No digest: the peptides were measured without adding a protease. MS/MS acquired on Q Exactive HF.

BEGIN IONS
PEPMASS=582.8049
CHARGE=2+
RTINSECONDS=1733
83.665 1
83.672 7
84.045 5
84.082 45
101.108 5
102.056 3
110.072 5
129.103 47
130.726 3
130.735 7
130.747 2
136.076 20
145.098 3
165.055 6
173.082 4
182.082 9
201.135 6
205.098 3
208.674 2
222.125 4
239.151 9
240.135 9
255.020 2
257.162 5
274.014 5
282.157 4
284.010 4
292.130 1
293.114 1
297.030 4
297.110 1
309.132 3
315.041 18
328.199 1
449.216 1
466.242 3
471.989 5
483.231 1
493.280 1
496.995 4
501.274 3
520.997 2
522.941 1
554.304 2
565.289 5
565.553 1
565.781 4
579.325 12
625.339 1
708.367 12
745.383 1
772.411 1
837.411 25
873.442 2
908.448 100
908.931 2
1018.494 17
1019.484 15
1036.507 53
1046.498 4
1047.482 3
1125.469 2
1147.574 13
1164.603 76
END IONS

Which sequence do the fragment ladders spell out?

With a charge of 2+, the precursor at m/z 582.8049 amounts to 1163.595 Da as a neutral molecule.

The y-ion series, read from the C-terminus, with a start of 19.018 (water plus a proton):
y1 182.082: +163.064 = Y
y3 466.242: +284.160 = possibly Q + R (order not shown)
y4 579.325: +113.083 = L/I
y5 708.367: +129.042 = E
y6 837.411: +129.044 = E
y7 908.448: +71.037 = A
y8 1036.507: +128.059 = Q
Beyond the last y ion, up to the whole peptide (MH+): 128.10 = K

Reading the b ions from the N-terminus, with a proton (1.007) as the start:
b2 257.162: +256.155 = possibly K + Q (order not shown)
b3 328.199: +71.037 = A

Sequence with mass gaps: KQAEEL<gap 284.160>Y. Leu and Ile weigh the same, so both are written L.

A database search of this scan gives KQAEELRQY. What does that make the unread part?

284.160: RQ, 284.160 by calculation
The whole peptide comes to 1163.593 Da, against 1163.595 measured.

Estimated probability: 99%
Identified fragments:
182.082	y1
466.242	y3
579.325	y4
708.367	y5
837.411	y6
908.448	y7
1036.507	y8
257.162	b2
328.199	b3
292.130	y2-H2O
293.114	y2-NH3
449.216	y3-NH3
1018.494	y8-H2O
1019.484	y8-NH3
239.151	b2-H2O
240.135	b2-NH3
101.108	a1
1164.603	parent
84.045	immonium E-H2O
84.082	immonium K-NH3
102.056	immonium E
136.076	immonium Y